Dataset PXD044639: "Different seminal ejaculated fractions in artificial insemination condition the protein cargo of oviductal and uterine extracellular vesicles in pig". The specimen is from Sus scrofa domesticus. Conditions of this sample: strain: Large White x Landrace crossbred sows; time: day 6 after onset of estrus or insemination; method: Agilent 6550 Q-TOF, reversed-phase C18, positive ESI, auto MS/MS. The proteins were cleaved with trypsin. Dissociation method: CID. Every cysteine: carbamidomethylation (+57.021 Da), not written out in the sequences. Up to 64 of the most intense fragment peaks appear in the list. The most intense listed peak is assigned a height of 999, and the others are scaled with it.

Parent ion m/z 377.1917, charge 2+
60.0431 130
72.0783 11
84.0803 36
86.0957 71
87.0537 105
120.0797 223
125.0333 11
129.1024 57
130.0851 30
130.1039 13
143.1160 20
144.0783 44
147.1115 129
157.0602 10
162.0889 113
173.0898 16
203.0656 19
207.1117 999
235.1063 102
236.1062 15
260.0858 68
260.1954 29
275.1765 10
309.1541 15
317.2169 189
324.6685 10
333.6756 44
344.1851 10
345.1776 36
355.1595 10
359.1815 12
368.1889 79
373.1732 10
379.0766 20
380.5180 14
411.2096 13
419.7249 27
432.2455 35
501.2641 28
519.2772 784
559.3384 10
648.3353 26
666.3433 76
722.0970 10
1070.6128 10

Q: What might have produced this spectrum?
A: SFSDGLK, high

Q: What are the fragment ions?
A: 60.0431 = imm(S) | 84.0803 = imm(K-NH3) | 86.0957 = imm(L/I) | 120.0797 = imm(F) | 129.1024 = y1-H2O | 130.0851 = y1-NH3 | 130.1039 = y1-H2O isotope | 147.1115 = y1 | 203.0656 = internal-SD | 207.1117 = a2 | 235.1063 = b2 | 260.0858 = internal-SDG | 260.1954 = y2 | 317.2169 = y3 | 324.6685 = y6-H2O++ | 333.6756 = y6++ | 368.1889 = precursor-H2O++ | 373.1732 = internal-SDGL | 432.2455 = y4 | 501.2641 = y5-H2O | 519.2772 = y5 | 648.3353 = y6-H2O | 666.3433 = y6

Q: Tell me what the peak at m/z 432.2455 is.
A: m/z 432.2455 corresponds to y4, i.e. the last 4 residues (DGLK), charge 1+.